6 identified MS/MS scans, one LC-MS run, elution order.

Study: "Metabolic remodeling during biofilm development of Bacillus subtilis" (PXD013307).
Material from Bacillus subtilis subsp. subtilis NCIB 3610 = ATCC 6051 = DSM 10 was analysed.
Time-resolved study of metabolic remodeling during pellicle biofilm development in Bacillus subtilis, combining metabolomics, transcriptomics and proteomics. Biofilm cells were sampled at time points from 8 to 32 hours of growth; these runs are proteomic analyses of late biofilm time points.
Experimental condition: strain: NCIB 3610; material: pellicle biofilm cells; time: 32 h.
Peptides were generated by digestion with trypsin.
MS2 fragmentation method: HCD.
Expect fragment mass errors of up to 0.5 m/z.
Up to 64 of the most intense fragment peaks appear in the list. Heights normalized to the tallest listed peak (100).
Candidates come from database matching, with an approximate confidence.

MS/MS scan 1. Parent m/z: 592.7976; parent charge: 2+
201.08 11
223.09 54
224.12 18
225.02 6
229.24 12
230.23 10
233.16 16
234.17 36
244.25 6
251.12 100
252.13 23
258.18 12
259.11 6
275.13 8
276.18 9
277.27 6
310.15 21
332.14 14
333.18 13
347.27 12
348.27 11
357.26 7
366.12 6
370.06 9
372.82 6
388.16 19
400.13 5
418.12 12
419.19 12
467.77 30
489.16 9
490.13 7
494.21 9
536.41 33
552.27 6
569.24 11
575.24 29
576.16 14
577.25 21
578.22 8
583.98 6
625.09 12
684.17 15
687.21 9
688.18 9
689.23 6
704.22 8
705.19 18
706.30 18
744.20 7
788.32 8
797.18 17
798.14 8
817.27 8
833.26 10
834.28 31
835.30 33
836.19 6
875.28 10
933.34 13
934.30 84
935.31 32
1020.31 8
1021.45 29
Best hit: LHHIDQMYK - 99%
Bonds covered: 7 of 8
Fragment ions: a2 = 223.09, b2-H2O = 233.16, b2 = 251.12, y2 = 310.15, b3-H2O = 370.06, b3 = 388.16, y7²⁺ = 467.77, y8²⁺ = 536.41, y4-NH3 = 552.27, y4 = 569.24, y5 = 684.17, b6 = 744.20, y6 = 797.18, y6 13C = 798.14, b7 = 875.28, y7 = 934.30, y7 13C = 935.31, b8-H2O = 1020.31, b8-NH3 = 1021.45

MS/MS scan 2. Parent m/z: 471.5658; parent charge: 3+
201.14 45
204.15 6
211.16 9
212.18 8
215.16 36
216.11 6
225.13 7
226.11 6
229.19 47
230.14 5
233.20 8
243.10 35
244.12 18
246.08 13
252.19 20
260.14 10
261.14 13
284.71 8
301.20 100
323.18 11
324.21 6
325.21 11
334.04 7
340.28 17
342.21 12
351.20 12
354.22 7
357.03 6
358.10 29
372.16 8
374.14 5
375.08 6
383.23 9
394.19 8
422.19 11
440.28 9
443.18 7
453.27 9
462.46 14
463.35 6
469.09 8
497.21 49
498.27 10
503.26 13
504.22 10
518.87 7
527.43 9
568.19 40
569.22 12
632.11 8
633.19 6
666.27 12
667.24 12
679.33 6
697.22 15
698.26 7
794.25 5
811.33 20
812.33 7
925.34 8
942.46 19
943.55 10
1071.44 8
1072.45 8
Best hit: VEIEMNEAGGHVK - 99%
Bonds covered: 10 of 12
Fragment ions: a2 = 201.14, b2-H2O = 211.16, b2 = 229.19, y7³⁺ = 233.20, y2 = 246.08, y6²⁺ = 284.71, y7-H2O²⁺ = 340.28, b3 = 342.21, y10³⁺ = 358.10, y3 = 383.23, y4-H2O = 422.19, y4 = 440.28, a4 = 443.18, b4-H2O = 453.27, y5 = 497.21, y5 13C = 498.27, y6 = 568.19, y6 13C = 569.22, y7-H2O = 679.33, y7 = 697.22, y8 = 811.33, y8 13C = 812.33, y9 = 942.46, y9 13C = 943.55, y10 = 1071.44

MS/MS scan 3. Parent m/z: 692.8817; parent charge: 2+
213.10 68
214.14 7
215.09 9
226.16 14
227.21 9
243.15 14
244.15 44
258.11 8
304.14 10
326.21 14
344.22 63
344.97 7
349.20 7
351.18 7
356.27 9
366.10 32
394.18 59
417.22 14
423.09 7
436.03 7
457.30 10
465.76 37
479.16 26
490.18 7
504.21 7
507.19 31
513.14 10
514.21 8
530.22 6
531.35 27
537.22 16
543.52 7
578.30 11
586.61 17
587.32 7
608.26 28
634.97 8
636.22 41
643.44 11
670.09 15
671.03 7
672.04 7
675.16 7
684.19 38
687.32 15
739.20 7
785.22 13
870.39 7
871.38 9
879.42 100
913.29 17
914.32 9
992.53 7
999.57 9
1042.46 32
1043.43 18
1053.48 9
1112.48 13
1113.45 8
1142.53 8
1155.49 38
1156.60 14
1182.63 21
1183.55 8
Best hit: VLLEQDRNLER - 99%
Bonds covered: 8 of 10
Fragment ions: b2 = 213.10, y2 = 304.14, b3 = 326.21, y5²⁺ = 344.22, y3 = 417.22, y7²⁺ = 465.76, y8²⁺ = 530.22, y4 = 531.35, y10²⁺ = 643.44, prec-H2O²⁺ = 684.19, y5 = 687.32, a10 = 1182.63

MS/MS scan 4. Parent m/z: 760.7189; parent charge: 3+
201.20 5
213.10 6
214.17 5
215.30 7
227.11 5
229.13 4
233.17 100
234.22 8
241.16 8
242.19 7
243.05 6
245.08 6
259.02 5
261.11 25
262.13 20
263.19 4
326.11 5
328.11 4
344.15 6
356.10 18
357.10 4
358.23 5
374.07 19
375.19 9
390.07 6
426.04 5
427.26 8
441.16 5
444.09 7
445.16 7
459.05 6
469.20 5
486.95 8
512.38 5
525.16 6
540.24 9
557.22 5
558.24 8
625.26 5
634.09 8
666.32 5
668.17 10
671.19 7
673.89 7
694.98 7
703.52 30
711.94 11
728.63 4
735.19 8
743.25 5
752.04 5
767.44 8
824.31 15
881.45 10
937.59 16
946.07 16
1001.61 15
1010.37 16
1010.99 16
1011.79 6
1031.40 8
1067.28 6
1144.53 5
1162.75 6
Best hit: FIEEDLKPEIERDYQIDK - 99%
Bonds covered: 9 of 17
Fragment ions: a2 = 233.17, y2-NH3 = 245.08, b2 = 261.11, y2 = 262.13, y3 = 375.19, y5 = 666.32, y11²⁺ = 703.52, y17³⁺ or b17³⁺ = 711.94, y12²⁺ = 767.44, y13²⁺ = 824.31, y14²⁺ = 881.45, y7 or y15-NH3²⁺ = 937.59, y15²⁺ = 946.07, y16²⁺ = 1010.99

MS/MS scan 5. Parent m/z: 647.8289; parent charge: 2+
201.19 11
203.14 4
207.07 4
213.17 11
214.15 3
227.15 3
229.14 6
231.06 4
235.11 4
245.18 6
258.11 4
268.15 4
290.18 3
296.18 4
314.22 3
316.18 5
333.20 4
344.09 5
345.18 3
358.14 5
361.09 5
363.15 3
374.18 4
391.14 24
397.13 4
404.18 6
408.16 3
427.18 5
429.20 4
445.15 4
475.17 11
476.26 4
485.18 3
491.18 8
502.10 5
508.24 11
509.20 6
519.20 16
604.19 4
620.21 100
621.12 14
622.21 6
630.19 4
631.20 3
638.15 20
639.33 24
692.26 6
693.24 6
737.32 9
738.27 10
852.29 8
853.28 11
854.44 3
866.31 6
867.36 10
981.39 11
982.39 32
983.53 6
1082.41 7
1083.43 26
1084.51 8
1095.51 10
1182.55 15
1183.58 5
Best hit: LVTEC(cam)AIFADR - 99%
Bonds covered: 7 of 10
Fragment ions: b2 = 213.17, y2 = 290.18, b3-H2O = 296.18, b3 = 314.22, y3-NH3 = 344.09, y3 = 361.09, y4-NH3 or y8²⁺ = 491.18, y4 = 508.24, y5-NH3 = 604.19, y6 = 692.26, y7 = 852.29, y8 = 981.39, y9 = 1082.41

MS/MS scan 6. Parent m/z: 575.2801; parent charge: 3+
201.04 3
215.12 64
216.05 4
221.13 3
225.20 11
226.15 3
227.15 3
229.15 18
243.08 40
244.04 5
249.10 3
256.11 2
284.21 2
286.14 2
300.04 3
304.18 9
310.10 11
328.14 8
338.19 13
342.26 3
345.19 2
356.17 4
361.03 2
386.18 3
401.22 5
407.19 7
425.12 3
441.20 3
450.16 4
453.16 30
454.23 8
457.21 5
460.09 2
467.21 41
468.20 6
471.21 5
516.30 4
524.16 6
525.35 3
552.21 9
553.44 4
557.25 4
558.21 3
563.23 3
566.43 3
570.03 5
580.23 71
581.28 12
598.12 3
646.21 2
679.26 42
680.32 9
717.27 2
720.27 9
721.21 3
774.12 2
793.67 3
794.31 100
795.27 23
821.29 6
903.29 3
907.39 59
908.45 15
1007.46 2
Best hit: KNGC(cam)WAGETFGDLLR - 99%
Bonds covered: 10 of 14
Fragment ions: a2 = 215.12, b2-H2O = 225.20, b2 = 243.08, b3 = 300.04, y3 = 401.22, b4 = 460.09, y4 = 516.30, b5 = 646.21, b6 = 717.27, y6 = 720.27, y6 13C = 721.21, b7 = 774.12, y7 = 821.29, b8 = 903.29, y9 = 1007.46